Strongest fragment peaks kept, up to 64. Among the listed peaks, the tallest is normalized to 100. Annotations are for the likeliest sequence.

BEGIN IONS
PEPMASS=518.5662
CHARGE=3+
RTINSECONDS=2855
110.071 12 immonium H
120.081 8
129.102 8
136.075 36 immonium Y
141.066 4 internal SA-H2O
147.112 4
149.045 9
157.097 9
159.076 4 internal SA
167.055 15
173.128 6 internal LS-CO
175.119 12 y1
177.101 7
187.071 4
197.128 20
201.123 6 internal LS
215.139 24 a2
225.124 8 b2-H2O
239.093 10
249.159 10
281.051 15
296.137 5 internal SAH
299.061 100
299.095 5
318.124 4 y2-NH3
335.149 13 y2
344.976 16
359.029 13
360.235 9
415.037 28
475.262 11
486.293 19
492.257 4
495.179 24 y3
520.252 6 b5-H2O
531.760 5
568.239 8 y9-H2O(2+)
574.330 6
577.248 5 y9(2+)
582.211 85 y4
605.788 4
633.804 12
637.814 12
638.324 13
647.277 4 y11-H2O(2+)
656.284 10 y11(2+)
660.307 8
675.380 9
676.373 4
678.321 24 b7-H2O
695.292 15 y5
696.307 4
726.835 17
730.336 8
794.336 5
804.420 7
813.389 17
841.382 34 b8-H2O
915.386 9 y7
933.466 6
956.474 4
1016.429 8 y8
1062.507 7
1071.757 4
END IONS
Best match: ELSAHTGYLSC[+57.0215]C[+57.0215]R (0.99)
Elemental formula: C63H100N20O22S2
Matched intensity: 44%
Backbone bonds with an ion: 9 of 12
Residues the ladder does not order: E1-L2, S3-A4, G7-Y8
Probably mixed in: VGEGFEEETVDGRK (3+), giving y1 147.112, b2 157.097, y3 360.235, y4 475.262, y5 574.330, y6 675.380, y7 804.420, y8 933.466, y9 1062.507

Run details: Derived from Mus musculus. Sample conditions: material: retina; genotype: Pde6b rd10 homozygous; health: retinitis pigmentosa model; time: postnatal day 38; setting: dark rearing to postnatal day 28, then cyclic light rearing for 9 days; sex: male. The protease used was trypsin. MS instrument: Q Exactive | fragmentation: HCD.